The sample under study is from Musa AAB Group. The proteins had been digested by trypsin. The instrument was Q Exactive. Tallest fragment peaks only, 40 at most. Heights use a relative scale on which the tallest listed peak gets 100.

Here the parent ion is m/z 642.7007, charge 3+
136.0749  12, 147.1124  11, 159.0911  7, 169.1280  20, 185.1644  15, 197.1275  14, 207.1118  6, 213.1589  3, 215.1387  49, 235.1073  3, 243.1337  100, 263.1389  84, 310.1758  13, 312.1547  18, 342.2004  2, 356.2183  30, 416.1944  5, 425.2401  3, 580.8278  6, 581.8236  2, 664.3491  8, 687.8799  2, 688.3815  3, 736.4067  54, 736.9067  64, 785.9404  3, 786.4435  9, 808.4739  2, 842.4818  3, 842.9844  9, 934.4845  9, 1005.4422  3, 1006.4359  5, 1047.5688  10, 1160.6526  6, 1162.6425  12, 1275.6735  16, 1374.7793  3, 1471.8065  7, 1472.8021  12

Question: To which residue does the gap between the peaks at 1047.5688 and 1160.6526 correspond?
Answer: The spacing comes out at 113.0838. That corresponds to leucine or isoleucine (L/I), residue mass 113.0841.

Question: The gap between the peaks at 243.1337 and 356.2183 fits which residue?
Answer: Gap 113.0846: leucine or isoleucine (L/I), residue mass 113.0841.

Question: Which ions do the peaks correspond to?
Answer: [(136.0749, "immonium Y"), (147.1124, "y1"), (159.0911, "immonium W"), (185.1644, "internal LV-CO"), (197.1275, "internal VP"), (213.1589, "internal LV"), (215.1387, "a2"), (243.1337, "b2"), (310.1758, "y2"), (312.1547, "internal PVD"), (342.2004, "internal ELV"), (356.2183, "b3"), (425.2401, "internal PVDL"), (580.8278, "y9²⁺"), (664.3491, "y5"), (687.8799, "y11²⁺"), (688.3815, "y11²⁺ iso1"), (736.4067, "y12²⁺"), (736.9067, "y12²⁺ iso1"), (785.9404, "y13²⁺"), (842.4818, "y14²⁺"), (934.4845, "y7"), (1047.5688, "y8"), (1160.6526, "y9"), (1275.6735, "y10"), (1471.8065, "y12"), (1472.8021, "y12 iso1")]

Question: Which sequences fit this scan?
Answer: IELVPVDLLNRPAWYK (prob. 99%)

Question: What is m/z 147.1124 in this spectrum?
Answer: The peak at m/z 147.1124 is assigned to y1, which represents the last residue (K), charge 1+.